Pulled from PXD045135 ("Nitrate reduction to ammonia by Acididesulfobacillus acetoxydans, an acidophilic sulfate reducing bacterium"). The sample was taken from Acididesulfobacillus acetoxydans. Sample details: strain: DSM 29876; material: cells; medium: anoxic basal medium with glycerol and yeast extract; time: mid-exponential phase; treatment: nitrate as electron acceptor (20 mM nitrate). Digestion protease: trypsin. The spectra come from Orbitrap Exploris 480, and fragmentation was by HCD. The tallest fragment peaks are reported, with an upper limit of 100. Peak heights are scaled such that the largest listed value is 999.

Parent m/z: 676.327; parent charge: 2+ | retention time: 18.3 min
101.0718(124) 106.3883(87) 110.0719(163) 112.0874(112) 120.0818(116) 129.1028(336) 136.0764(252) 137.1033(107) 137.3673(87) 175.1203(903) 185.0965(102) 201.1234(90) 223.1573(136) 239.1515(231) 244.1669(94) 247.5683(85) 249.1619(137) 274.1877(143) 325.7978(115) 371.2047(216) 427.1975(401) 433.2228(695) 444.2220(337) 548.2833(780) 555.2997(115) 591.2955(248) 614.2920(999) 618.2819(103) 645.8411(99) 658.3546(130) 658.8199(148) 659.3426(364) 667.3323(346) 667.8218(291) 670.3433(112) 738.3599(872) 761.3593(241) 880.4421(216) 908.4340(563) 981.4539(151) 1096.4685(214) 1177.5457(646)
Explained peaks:
m/z 101.0718: Q immonium
m/z 112.0874: R-NH3 immonium
m/z 120.0818: F immonium
m/z 175.1203: y1
m/z 239.1515: b2-NH3
m/z 371.2047: b3
m/z 427.1975: y7²⁺
m/z 444.2220: y4
m/z 591.2955: y5
m/z 614.2920: b5
m/z 618.2819: y10-NH3²⁺
m/z 667.8218: p-NH3²⁺
m/z 738.3599: y6
m/z 761.3593: b6
m/z 908.4340: b7
m/z 981.4539: y8
m/z 1096.4685: y9
m/z 1177.5457: b10
Interpretation: VRDQDFFPGDR
Estimated probability: 99%
Also possible: none
Modified residues: none
Elemental formula: C59H86N18O19
Monoisotopic mass: 1350.6317 Da
Intensity explained: 58%
Backbone bonds with an ion: 7 of 10
Precursor neutral mass: 1350.639 Da
Order not shown by the fragments: V1-R2, P8-D10